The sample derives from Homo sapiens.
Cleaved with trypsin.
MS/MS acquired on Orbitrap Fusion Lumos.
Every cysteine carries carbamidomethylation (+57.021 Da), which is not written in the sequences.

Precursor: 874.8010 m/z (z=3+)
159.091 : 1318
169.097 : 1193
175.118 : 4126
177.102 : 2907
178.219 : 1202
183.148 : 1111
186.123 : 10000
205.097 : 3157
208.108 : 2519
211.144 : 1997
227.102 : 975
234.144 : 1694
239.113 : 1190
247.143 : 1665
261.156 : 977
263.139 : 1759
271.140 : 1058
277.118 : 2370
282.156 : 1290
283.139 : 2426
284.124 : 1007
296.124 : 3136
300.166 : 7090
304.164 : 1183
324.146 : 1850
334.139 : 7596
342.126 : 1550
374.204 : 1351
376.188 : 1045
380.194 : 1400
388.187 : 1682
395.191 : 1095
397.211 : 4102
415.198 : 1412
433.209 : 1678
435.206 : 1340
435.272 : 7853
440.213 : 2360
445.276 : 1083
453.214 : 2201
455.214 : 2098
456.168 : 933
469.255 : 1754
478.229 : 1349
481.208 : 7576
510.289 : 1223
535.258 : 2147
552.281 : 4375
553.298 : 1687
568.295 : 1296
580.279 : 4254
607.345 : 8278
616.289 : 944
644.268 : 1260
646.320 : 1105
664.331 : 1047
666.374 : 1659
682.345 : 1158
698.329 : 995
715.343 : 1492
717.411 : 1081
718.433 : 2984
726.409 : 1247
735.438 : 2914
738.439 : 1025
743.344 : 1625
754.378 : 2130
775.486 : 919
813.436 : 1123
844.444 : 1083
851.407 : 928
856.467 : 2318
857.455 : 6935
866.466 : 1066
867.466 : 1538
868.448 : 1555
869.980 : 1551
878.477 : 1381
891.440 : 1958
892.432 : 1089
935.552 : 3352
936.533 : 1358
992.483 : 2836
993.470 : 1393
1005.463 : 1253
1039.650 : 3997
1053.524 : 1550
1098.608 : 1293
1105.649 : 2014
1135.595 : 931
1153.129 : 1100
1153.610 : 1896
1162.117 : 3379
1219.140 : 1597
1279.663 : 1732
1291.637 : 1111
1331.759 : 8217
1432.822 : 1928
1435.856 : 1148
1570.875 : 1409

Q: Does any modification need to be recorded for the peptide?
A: No.

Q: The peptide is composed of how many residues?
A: Peptide length = 23 residues.

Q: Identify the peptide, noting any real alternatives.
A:
1) GKNPEDLIWHTPEGISIKPLYSK	firm, 99%

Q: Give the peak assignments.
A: y2 (234.144), y4 (510.289), y5 (607.345), y6 (735.438), y8 (935.552), y10 (1105.649), y12 (1331.759), y12^2 (666.374), y13 (1432.822), y15^2 (878.477), y20^2 (1162.117), y21^2 (1219.140), b2 (186.123), b3 (300.166), b4 (397.211), b7 (754.378), b8 (867.466), b9 (1053.524), b11 (1291.637), b11^2 (646.320), y20-H2O^2 (1153.129), y20-NH3^2 (1153.610), b2-NH3 (169.097), b3-H2O (282.156), b3-NH3 (283.139), b4-NH3 (380.194), int. PEG (284.124), int. PED (342.126), int. PLY (374.204), int. PEDL (455.214), int. NPED (456.168), int. PEDLI (568.295), immonium W (159.091)

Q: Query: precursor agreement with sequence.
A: Computed m/z 874.8024, giving -1.6 ppm error.